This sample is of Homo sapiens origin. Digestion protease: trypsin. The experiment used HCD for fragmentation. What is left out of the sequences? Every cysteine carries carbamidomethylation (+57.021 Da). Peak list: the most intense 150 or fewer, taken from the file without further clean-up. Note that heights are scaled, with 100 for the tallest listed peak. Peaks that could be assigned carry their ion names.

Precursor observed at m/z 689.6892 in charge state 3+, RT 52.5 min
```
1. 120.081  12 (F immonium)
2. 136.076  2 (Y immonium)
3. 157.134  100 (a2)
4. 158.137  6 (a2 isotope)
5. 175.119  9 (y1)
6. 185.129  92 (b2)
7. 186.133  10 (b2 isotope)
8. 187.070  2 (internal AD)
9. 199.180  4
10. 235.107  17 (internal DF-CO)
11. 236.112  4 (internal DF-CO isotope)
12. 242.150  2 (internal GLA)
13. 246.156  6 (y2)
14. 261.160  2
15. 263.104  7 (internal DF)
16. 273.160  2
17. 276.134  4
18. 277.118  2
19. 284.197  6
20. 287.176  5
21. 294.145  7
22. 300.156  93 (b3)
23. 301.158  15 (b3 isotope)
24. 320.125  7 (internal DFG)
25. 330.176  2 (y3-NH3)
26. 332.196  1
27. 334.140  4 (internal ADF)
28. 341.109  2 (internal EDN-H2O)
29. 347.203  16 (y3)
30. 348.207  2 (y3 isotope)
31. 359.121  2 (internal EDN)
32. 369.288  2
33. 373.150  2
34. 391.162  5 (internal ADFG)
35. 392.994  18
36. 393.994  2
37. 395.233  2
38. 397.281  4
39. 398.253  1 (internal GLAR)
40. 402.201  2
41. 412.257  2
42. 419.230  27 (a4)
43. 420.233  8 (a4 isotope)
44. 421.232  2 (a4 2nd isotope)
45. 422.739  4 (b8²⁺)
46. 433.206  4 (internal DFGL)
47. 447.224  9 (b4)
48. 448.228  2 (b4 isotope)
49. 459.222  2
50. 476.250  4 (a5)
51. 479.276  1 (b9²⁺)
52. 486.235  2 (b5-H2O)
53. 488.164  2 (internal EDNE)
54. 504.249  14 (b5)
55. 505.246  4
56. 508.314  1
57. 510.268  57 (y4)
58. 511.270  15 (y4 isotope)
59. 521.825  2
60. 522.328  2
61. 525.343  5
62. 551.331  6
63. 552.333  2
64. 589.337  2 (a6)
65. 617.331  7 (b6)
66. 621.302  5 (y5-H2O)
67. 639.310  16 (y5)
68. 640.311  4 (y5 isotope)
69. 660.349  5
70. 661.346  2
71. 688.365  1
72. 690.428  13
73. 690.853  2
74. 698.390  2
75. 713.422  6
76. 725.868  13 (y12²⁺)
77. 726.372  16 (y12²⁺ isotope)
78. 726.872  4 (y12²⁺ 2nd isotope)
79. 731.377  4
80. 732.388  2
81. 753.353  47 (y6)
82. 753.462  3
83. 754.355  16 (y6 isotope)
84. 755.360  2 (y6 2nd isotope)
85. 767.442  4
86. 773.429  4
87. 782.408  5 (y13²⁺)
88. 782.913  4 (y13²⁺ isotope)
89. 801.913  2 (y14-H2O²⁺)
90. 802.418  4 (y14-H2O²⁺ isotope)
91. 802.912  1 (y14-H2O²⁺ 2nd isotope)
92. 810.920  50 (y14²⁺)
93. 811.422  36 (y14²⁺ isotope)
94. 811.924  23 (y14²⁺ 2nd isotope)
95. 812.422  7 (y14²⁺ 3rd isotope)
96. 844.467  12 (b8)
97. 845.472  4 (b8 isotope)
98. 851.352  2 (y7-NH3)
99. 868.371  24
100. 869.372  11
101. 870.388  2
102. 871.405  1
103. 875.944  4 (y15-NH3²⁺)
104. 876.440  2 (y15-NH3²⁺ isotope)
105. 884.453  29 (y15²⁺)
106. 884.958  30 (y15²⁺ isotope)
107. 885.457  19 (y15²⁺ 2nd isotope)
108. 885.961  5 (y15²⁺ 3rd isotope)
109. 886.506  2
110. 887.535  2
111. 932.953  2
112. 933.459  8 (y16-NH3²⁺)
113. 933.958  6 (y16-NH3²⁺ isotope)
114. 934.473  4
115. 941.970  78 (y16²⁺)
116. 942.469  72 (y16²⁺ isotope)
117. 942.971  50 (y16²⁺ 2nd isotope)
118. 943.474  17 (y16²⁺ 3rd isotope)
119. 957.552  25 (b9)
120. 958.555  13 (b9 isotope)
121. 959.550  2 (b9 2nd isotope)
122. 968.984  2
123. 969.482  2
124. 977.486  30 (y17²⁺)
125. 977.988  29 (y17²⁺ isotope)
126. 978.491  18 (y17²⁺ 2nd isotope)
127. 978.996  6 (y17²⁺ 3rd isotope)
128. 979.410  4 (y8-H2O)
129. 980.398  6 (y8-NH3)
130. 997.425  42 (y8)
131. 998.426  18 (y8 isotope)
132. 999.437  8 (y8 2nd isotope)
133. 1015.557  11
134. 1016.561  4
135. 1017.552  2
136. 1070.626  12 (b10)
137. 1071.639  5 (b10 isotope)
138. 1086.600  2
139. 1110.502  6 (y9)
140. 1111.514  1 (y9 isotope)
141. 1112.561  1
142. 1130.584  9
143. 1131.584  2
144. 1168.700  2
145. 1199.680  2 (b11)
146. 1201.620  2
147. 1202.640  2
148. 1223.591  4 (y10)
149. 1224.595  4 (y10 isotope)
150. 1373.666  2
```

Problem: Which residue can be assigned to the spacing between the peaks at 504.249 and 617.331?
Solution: For a gap of 113.082, the match is leucine or isoleucine (L/I), with residue mass 113.084.

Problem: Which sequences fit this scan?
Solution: IADFGLARLIEDNEYTAR - confident, 99%